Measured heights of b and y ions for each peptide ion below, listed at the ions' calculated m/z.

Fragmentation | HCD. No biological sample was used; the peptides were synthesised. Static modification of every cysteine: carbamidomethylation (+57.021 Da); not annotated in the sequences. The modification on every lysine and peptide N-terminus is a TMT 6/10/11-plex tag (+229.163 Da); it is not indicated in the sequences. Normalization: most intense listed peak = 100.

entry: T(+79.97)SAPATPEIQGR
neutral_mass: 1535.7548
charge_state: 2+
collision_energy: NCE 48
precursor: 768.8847
productMz: [175.119, 232.140, 350.193, 360.199, 411.184, 473.283, 498.216, 569.253, 602.326, 699.378, 737.343, 800.426, 871.463, 968.516, 1039.553, 1126.585]
ab: [100, 45, 3, 34, 21, 86, 10, 20, 6, 59, 6, 10, 11, 33, 7, 13]
annotation: ["y1+", "y2+", "y6++", "y3+", "b1+", "y4+", "b2+", "b3+", "y5+", "y6+", "b5+", "y7+", "y8+", "y9+", "y10+", "y11+"]

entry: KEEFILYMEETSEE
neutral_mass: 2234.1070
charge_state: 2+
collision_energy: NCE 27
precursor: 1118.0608
productMz: [277.103, 364.135, 465.183, 587.428, 594.225, 691.410, 716.471, 723.268, 756.930, 821.452, 845.513, 854.308, 885.973, 936.497, 980.013, 992.582, 1017.372, 1044.534, 1105.666, 1130.456, 1218.750, 1381.813, 1512.854, 1641.896]
ab: [4, 4, 8, 5, 6, 43, 6, 5, 28, 65, 8, 6, 100, 76, 25, 7, 5, 40, 17, 5, 21, 15, 7, 5]
annotation: ["y2+", "y3+", "y4+", "b1+", "y5+", "b7++", "b2+", "y6+", "b8++", "b9++", "b3+", "y7+", "b10++", "b11++", "b12++", "b4+", "y8+", "b13++", "b5+", "y9+", "b6+", "b7+", "b8+", "b9+"]

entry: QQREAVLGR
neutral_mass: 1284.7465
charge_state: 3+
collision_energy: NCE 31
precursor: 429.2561
productMz: [175.119, 232.140, 321.698, 345.224, 358.229, 386.219, 421.738, 444.293, 464.770, 471.272, 486.287, 515.330, 527.814, 556.325, 644.373]
ab: [71, 32, 39, 79, 43, 30, 26, 57, 18, 86, 25, 100, 76, 86, 74]
annotation: ["y1+", "y2+", "b3++", "y3+", "b1+", "b4++", "b5++", "y4+", "y8++", "b6++", "b2+", "y5+", "b7++", "b8++", "y6+"]

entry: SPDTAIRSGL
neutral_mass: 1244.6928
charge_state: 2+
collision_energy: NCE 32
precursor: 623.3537
productMz: [132.102, 189.123, 276.155, 317.202, 432.257, 465.256, 485.780, 529.282, 545.341, 557.806, 616.378, 630.330, 701.367, 717.425, 814.451, 832.452, 929.505]
ab: [4, 6, 7, 80, 6, 4, 45, 100, 4, 10, 6, 10, 36, 92, 17, 4, 62]
annotation: ["y1+", "y2+", "y3+", "b1+", "y4+", "y9++", "b7++", "b3+", "y5+", "b9++", "y6+", "b4+", "b5+", "y7+", "b6+", "y8+", "y9+"]

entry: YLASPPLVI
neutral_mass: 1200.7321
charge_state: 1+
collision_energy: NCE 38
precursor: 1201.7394
productMz: [231.170, 393.234, 441.307, 506.318, 538.360, 577.355, 664.387, 761.440, 971.576, 1070.645]
ab: [8, 99, 12, 97, 54, 100, 65, 3, 4, 1]
annotation: ["y2+", "b1+", "y4+", "b2+", "y5+", "b3+", "b4+", "b5+", "b7+", "b8+"]

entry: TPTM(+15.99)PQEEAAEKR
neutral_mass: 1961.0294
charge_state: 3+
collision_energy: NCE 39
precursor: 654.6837
productMz: [175.119, 266.692, 331.218, 366.732, 402.250, 466.772, 529.318, 531.293, 532.377, 595.322, 643.849, 676.354, 717.366, 732.457, 767.890, 803.494, 816.417, 894.466, 932.536, 1061.579, 1189.637, 1286.690]
ab: [28, 53, 100, 4, 49, 31, 17, 4, 10, 3, 50, 21, 2, 4, 2, 7, 14, 2, 5, 4, 1, 8]
annotation: ["y1+", "y2++", "b1+", "y4++", "y5++", "y6++", "b3+", "y7++", "y2+", "y8++", "y9++", "b4+", "y10++", "y4+", "y11++", "y5+", "y12++", "b12++", "y6+", "y7+", "y8+", "y9+"]

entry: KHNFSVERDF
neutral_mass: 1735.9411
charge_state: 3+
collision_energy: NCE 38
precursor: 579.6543
productMz: [166.086, 281.113, 294.218, 362.747, 419.769, 437.214, 493.303, 536.819, 586.353, 587.428, 650.874, 665.325, 752.357, 899.426, 1013.469, 1150.528]
ab: [100, 11, 42, 40, 67, 31, 33, 86, 49, 25, 58, 10, 40, 28, 30, 22]
annotation: ["y1+", "y2+", "b1++", "b2++", "b3++", "y3+", "b4++", "b5++", "b6++", "b1+", "b7++", "y5+", "y6+", "y7+", "y8+", "y9+"]

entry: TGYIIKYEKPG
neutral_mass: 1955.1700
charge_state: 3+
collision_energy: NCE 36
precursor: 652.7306
productMz: [173.092, 331.218, 388.239, 530.350, 551.303, 567.868, 590.361, 646.903, 649.400, 659.393, 664.387, 703.445, 713.921, 777.471, 784.976, 813.487, 822.456, 1134.729, 1179.714, 1292.798, 1297.792, 1426.835]
ab: [48, 91, 43, 96, 96, 93, 63, 63, 41, 56, 87, 33, 100, 46, 15, 98, 81, 7, 13, 9, 4, 6]
annotation: ["y2+", "b1+", "b2+", "y3+", "b3+", "b6++", "y6++", "y7++", "b7++", "y4+", "b4+", "y8++", "b8++", "b5+", "y9++", "y10++", "y5+", "b6+", "y6+", "y7+", "b7+", "b8+"]

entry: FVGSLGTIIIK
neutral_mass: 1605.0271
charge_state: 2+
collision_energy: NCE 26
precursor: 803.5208
productMz: [376.276, 377.239, 476.307, 489.360, 533.328, 602.444, 615.405, 620.361, 715.528, 733.445, 790.466, 816.576, 873.597, 891.514, 1004.598, 1073.713, 1117.682, 1130.735, 1229.803, 1230.766]
ab: [100, 71, 90, 68, 26, 62, 6, 27, 25, 69, 24, 20, 81, 27, 46, 19, 54, 79, 59, 84]
annotation: ["y1+", "b1+", "b2+", "y2+", "b3+", "y3+", "y10++", "b4+", "y4+", "b5+", "b6+", "y5+", "y6+", "b7+", "b8+", "y8+", "b9+", "y9+", "y10+", "b10+"]

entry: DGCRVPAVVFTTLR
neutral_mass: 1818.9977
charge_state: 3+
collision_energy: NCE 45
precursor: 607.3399
productMz: [175.119, 288.203, 345.197, 359.679, 389.251, 402.219, 409.213, 457.739, 490.298, 493.258, 542.792, 562.249, 592.326, 629.885, 637.367, 665.861, 709.900, 716.384, 718.350, 736.435, 738.411, 823.450, 835.504, 906.541, 1003.594, 1084.577, 1102.662, 1183.646]
ab: [100, 11, 30, 55, 8, 21, 6, 5, 12, 47, 66, 31, 49, 1, 25, 15, 1, 7, 5, 26, 17, 2, 17, 17, 66, 12, 10, 4]
annotation: ["y1+", "y2+", "b1+", "b4++", "y3+", "b2+", "b5++", "b6++", "y4+", "b7++", "b8++", "b3+", "b9++", "y11++", "y5+", "b10++", "y12++", "b11++", "b4+", "y6+", "y13++", "b13++", "y7+", "y8+", "y9+", "b8+", "y10+", "b9+"]

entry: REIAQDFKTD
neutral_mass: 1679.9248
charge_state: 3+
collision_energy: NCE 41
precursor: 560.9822
productMz: [134.045, 193.639, 235.092, 258.161, 314.703, 350.221, 386.271, 414.250, 471.764, 515.314, 545.298, 592.350, 628.398, 699.435, 723.927, 739.419, 827.494, 854.446, 942.521, 982.504, 1053.541, 1089.589, 1166.625]
ab: [2, 9, 10, 21, 7, 9, 13, 16, 100, 8, 8, 30, 7, 12, 2, 30, 5, 17, 31, 3, 3, 9, 2]
annotation: ["y1+", "b1++", "y2+", "b2++", "b3++", "b4++", "b1+", "b5++", "b6++", "b2+", "b7++", "y3+", "b3+", "b4+", "b8++", "y4+", "b5+", "y5+", "b6+", "y6+", "y7+", "b7+", "y8+"]

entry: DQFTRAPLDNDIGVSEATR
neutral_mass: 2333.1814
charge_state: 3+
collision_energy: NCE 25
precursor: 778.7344
productMz: [637.341, 751.875, 832.452, 1061.522]
ab: [100, 40, 20, 40]
annotation: ["b9++", "b11++", "y8+", "y10+"]